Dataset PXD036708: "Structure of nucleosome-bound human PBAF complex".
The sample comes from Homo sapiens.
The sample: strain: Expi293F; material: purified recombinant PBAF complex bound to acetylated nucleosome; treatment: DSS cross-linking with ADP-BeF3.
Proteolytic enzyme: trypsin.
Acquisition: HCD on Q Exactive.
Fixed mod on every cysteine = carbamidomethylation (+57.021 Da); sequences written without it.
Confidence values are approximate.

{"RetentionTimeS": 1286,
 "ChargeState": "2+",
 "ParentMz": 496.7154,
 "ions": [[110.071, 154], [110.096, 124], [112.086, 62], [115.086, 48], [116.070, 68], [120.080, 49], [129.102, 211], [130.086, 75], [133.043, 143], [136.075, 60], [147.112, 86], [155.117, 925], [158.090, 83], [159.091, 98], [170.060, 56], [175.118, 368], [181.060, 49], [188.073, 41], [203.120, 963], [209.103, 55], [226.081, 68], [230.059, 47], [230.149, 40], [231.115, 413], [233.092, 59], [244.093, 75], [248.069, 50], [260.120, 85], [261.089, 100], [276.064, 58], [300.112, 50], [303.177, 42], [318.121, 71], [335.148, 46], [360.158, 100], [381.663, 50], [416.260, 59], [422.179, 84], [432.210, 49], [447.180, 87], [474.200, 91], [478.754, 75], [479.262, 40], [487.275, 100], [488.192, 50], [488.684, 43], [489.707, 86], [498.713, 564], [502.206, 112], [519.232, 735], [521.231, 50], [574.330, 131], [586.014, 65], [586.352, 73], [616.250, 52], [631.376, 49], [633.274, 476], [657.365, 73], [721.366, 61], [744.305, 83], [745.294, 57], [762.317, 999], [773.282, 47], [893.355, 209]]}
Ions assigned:
m/z 175.118: y1 +R
m/z 335.148: y2 +C
m/z 422.179: y3 +S
m/z 519.232: y4 +P
m/z 260.120: y4^2
m/z 633.274: y5 +N
m/z 762.317: y6 +E
m/z 381.663: y6^2
m/z 893.355: y7 +M
m/z 447.180: y7^2
m/z 231.115: b2 +VM
m/z 360.158: b3 +E
m/z 474.200: b4 +N
m/z 158.090: y1-NH3
m/z 318.121: y2-NH3
m/z 502.206: y4-NH3
m/z 616.250: y5-NH3
m/z 744.305: y6-H2O
m/z 745.294: y6-NH3
m/z 203.120: a2
m/z 226.081: internal EN-H2O
m/z 230.059: internal SC-H2O
m/z 233.092: internal ME-CO
m/z 244.093: internal EN
m/z 248.069: internal SC
m/z 261.089: internal ME
m/z 112.086: immonium R-NH3
m/z 133.043: immonium C(cam)
Candidate: VMENPSCR - 0.99
Formula: C38H65N13O14S2; Calculated monoisotopic mass: 991.4215 Da; Bond coverage: 7 of 7; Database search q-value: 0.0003; Residues whose order the peaks leave open: none